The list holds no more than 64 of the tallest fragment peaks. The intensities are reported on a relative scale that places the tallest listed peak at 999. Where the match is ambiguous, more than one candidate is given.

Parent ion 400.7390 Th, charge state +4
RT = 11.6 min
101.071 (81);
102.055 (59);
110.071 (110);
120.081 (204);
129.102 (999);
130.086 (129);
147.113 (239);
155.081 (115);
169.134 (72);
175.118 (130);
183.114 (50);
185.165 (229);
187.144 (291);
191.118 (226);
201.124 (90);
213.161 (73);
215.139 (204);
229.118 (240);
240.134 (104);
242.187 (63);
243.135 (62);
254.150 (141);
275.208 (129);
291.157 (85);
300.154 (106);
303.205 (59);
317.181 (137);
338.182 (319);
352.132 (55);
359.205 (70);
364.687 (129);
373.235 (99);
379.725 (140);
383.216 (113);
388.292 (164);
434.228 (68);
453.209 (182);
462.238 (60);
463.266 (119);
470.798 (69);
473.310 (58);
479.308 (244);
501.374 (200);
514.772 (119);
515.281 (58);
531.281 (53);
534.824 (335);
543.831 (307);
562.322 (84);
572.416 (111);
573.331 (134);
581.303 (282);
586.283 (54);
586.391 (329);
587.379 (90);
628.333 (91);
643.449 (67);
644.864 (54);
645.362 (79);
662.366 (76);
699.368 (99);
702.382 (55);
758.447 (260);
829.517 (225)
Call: VIVDKSTVPVKTGEK
Probability: 0.90
PTMs: none | Molecular formula: C71H126N18O23 | Calculated monoisotopic mass: 1598.9243 Da | Matched intensity: 27% | Cleavages seen: 6 of 14 | Protein match: UDP-glucose 6-dehydrogenase (Amuc_1435, B2UKY4) | Location: 118-132 | Protein's organism: Akkermansia muciniphila | Measured neutral mass: 1598.927 Da | Residues whose order the peaks leave open: V1-I2, D4-V8, P9-V10, T12-E14
Assigned peaks:
102.055	E immonium
129.102	y1-H2O+
130.086	y1-NH3+
147.113	y1+
185.165	a2+
213.161	b2+
379.725	y7++
434.228	y4+
463.266	y13+++
562.322	y5+
644.864	y12++
645.362	y12++ iso1
758.447	y7+
Apparently also in the isolation window: IEKADAALLKK (3+, m/z 400.58): b2+ 243.135, y2+ 275.208, y3+ 388.292, y4+ 501.374, y5+ 572.416, b6+ 628.333, y6+ 643.449, b7+ 699.368, y8+ 829.517

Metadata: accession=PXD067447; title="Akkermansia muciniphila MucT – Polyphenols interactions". The sample derives from Akkermansia muciniphila ATCC BAA-835. Experimental condition: strain: MucT (ATCC BAA-835); material: cells; medium: basal medium; treatment: vehicle control; time: 12 h. Digestion was done with trypsin. For these measurements the instrument was Orbitrap Exploris 480 and fragmentation was done by HCD.